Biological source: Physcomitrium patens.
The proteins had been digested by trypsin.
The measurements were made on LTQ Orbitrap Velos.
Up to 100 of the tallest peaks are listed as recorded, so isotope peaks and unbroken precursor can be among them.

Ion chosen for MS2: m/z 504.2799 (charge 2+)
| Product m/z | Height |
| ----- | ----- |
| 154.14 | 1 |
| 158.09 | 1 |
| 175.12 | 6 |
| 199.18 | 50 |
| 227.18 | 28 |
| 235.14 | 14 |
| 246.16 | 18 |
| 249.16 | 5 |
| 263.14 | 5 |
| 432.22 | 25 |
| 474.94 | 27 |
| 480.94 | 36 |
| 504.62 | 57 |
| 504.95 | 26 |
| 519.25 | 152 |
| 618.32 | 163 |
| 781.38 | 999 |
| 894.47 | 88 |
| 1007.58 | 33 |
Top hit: IIYVSGEAR [99%]
Elemental formula: C45H74N12O14
Calculated monoisotopic mass: 1006.5447 Da
Error: +0.5 ppm
Bonds covered: 7 of 8
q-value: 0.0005
Stretches of unproven order: G6-E7
Ion assignments:
158.09  y1-NH3
175.12  y1
199.18  a2
227.18  b2
235.14  int(YV-CO)
246.16  y2
263.14  int(YV)
432.22  y4
519.25  y5
618.32  y6
781.38  y7
894.47  y8